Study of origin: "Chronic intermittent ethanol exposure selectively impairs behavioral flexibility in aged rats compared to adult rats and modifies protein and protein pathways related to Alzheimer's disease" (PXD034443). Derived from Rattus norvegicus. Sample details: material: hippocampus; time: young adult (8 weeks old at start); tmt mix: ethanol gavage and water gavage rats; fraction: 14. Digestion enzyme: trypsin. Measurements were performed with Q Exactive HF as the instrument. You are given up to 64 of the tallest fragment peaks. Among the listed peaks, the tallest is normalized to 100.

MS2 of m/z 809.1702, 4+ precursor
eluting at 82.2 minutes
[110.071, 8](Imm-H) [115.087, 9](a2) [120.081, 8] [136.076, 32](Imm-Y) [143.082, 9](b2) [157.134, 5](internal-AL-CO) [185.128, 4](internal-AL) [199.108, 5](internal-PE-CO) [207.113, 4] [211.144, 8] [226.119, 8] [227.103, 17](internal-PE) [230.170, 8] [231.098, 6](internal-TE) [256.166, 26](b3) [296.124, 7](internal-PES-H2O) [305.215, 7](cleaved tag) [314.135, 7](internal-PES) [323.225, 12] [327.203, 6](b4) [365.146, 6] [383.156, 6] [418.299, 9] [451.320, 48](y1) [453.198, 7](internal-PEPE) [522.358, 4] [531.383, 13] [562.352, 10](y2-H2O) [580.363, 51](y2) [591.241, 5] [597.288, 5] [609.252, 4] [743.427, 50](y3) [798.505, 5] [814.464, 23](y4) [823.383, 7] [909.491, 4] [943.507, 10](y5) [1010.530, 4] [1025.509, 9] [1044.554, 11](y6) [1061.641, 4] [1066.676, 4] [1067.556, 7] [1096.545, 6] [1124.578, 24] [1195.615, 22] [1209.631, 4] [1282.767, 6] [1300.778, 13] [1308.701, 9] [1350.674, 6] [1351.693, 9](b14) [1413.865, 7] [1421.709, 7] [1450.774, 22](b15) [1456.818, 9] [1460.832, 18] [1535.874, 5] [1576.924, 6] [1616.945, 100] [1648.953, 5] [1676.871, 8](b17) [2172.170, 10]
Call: AALAGGTTMIIDHVVPEPESSLTEAYEK[TMTpro] (probable)
Molecular formula: C136[13C]7H230N32[15N]2O48S | Theoretical neutral mass: 3232.6498 Da | Precursor mass error: +0.6 ppm | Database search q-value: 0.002 | Protein: Dihydropyrimidinase-related protein 3 (Dpysl3, Q62952) | Location: 95-122 | Species: Rattus norvegicus | Observed mass: 3232.652 Da | Order not fixed by the main ion series: G5-V14, P16-E17, P18-L22